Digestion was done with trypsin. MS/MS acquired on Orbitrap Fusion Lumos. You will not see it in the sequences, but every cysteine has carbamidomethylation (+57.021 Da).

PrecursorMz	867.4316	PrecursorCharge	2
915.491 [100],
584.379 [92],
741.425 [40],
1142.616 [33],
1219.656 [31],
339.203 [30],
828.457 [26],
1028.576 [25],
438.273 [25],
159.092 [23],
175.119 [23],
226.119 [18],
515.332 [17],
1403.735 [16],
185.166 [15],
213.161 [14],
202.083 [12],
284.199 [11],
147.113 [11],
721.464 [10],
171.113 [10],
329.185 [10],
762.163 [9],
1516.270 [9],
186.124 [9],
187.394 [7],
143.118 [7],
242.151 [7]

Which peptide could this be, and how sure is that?
SNEGGFNISSPEGALVR
Conf.: high, 99%
Not ruled out: -

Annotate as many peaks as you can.
175.119,y1
185.166,internal-LV-CO
202.083,b2
213.161,internal-LV
242.151,internal-GAL
284.199,internal-ALV
515.332,y5
741.425,y7
828.457,y8
915.491,y9
1028.576,y10
1142.616,y11
1403.735,y14

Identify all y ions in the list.
y1, y5, y7, y8, y9, y10, y11 and y14.

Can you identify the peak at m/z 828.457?
Identity of m/z 828.457: y8 - the last 8 residues (SPEGALVR), charge 1+.

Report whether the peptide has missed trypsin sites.
None present.

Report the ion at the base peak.
That peak, m/z 915.491, is y9: the last 9 residues (SSPEGALVR), charge 1+.